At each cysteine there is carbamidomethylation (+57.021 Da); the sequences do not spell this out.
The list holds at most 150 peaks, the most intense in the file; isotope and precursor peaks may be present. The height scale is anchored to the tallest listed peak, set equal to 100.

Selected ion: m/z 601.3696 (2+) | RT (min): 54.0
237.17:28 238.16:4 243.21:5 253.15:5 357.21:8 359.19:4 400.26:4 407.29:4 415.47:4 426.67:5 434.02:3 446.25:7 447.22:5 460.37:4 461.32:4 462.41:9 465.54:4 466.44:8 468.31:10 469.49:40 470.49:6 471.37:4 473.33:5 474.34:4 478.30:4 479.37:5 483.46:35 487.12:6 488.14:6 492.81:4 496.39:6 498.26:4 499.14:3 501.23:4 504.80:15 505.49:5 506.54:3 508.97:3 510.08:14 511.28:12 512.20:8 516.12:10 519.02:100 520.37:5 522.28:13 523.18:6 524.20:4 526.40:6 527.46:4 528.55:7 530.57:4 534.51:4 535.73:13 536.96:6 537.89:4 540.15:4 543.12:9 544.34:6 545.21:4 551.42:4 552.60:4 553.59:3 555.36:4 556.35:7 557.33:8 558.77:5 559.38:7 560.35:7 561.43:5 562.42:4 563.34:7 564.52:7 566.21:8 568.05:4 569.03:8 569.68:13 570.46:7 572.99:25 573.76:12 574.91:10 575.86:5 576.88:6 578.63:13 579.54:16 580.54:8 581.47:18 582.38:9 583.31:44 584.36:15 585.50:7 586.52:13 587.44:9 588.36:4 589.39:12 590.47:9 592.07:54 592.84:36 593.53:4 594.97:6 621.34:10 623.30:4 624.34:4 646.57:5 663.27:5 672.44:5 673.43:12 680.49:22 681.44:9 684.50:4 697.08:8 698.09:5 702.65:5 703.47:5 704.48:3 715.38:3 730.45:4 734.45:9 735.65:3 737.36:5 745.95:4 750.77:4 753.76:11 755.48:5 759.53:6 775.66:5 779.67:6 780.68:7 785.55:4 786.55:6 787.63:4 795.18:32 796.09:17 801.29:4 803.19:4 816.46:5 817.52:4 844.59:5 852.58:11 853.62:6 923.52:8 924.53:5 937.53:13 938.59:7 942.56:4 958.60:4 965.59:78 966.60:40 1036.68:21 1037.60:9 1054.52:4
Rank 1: VRLVIVDGIAF (firm)
Elemental formula: C57H96N14O14; Theoretical neutral mass: 1200.7230 Da; Neutral mass: 1200.725 Da
Explained peaks: 237.17 = y2+; 407.29 = y4+; 468.31 = b4+; 483.46 = b9++; 519.02 = b10++; 522.28 = y5+; 523.18 = y5+ iso1; 581.47 = b5+; 592.07 = parent-H2O++; 621.34 = y6+; 680.49 = b6+; 681.44 = b6+ iso1; 734.45 = y7+; 852.58 = b8+; 853.62 = b8+ iso1; 965.59 = b9+; 966.60 = b9+ iso1; 1036.68 = b10+; 1037.60 = b10+ iso1

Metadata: The sample: run type: standard; material: synthetic tryptic peptide pool. Measured on Orbitrap Fusion ETD (CID). MS2 resolution: low (0.5 m/z tolerance). Sample: chemically synthesised peptides.